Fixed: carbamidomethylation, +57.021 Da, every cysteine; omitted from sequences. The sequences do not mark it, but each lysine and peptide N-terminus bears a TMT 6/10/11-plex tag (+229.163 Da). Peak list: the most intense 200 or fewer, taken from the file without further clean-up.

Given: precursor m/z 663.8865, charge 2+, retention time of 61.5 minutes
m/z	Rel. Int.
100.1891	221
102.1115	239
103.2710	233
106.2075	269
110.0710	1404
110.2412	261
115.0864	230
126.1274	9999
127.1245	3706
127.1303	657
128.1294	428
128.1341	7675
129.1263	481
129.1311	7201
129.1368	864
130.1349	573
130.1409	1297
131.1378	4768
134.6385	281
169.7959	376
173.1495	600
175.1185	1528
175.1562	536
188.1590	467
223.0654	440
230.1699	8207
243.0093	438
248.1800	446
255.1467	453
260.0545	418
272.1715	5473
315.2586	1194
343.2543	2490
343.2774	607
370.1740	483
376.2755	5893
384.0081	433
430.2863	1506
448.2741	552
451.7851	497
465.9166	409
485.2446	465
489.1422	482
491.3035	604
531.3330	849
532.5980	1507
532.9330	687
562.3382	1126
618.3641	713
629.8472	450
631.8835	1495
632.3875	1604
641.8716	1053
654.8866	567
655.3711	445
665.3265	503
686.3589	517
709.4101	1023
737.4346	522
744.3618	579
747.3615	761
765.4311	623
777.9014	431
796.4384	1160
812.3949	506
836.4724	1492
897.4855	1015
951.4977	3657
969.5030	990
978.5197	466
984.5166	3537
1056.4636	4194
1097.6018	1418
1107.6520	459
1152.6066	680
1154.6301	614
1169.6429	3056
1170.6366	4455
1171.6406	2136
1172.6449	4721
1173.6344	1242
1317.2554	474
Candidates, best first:
1. LSTSFADK - near certain, 98%
PTMs: only the fixed ones; Formula: C54[13C]8H101N11[15N]2O18; Matched intensity: 58%; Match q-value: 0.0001; Measured neutral mass: 1325.758 Da; Order not shown by the fragments: none
Marked peaks: 126.1274 -> reporter, 127.1245 -> reporter, 127.1303 -> reporter, 128.1294 -> reporter, 128.1341 -> reporter, 129.1263 -> reporter, 129.1311 -> reporter, 129.1368 -> reporter, 130.1349 -> reporter, 130.1409 -> reporter, 131.1378 -> reporter, 230.1699 -> intact tag, 315.2586 -> a_1, 343.2543 -> b_1, 376.2755 -> y_1, 430.2863 -> b_2, 491.3035 -> y_2, 531.3330 -> b_3, 562.3382 -> y_3, 618.3641 -> b_4, 654.8866 -> p-H2O(2+), 655.3711 -> p-NH3(2+), 709.4101 -> y_4, 737.4346 -> a_5, 765.4311 -> b_5, 796.4384 -> y_5, 836.4724 -> b_6, 897.4855 -> y_6, 951.4977 -> b_7, 984.5166 -> y_7

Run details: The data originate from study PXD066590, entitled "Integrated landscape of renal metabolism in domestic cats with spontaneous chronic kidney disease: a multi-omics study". Sampled organism(s): Felis catus. Sample conditions: material: kidney medulla. Proteolysis: trypsin. The peptides were measured on Orbitrap Fusion Lumos.